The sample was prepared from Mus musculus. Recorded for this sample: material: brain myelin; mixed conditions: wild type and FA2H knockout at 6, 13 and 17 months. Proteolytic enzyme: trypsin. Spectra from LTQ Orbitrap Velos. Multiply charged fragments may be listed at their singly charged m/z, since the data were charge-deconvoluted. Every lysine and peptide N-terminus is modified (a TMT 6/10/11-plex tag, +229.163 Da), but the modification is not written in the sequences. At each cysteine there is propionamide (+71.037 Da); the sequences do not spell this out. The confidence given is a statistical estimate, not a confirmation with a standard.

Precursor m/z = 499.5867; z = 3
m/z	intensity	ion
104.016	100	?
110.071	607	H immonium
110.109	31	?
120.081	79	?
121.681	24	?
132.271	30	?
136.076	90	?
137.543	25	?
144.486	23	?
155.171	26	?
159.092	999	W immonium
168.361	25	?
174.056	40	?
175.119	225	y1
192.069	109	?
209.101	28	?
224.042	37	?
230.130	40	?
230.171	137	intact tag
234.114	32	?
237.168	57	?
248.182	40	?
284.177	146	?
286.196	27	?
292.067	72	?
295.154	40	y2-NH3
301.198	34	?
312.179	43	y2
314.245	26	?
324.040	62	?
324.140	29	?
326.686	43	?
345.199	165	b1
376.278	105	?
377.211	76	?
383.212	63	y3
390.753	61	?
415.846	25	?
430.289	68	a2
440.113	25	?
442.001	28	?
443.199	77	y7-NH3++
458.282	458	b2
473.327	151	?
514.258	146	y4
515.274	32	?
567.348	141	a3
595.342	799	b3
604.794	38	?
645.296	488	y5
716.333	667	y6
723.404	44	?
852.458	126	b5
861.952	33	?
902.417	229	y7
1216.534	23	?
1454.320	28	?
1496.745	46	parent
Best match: DLHWAMMAHR, 99%
PTMs: only the fixed ones | Molecular formula: C63[13C]4H102N19[15N]O15S2 | Error: +0.2 ppm | Explained intensity: 74% | Cleavages seen: 9 of 9 | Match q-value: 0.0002 | Source protein: Disco-interacting protein 2 homolog B (Dip2b, Q3UH60) | Residues whose order the peaks leave open: none